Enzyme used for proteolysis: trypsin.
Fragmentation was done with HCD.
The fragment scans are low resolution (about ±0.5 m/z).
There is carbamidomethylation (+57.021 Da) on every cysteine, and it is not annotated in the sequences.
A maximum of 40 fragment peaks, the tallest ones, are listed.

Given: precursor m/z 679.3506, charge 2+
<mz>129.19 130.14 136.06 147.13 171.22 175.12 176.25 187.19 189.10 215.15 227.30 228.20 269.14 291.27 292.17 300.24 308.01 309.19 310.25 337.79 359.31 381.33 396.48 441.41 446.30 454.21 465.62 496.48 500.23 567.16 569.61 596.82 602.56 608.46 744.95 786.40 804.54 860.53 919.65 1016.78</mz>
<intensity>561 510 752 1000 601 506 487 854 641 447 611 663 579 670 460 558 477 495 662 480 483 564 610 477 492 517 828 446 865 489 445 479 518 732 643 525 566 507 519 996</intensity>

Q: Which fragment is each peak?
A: 129.19 b2, 136.06 immonium Y, 147.13 y1, 228.20 b3, 310.25 y2, 441.41 y3, 804.54 b8, 919.65 y7, 1016.78 y8

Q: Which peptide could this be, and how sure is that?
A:
- GAVNPHDLLMYK [99%]

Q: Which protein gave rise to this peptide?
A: DNA-directed RNA polymerase subunit beta' (rpoC, Q9RVW0), residues 1349 to 1360.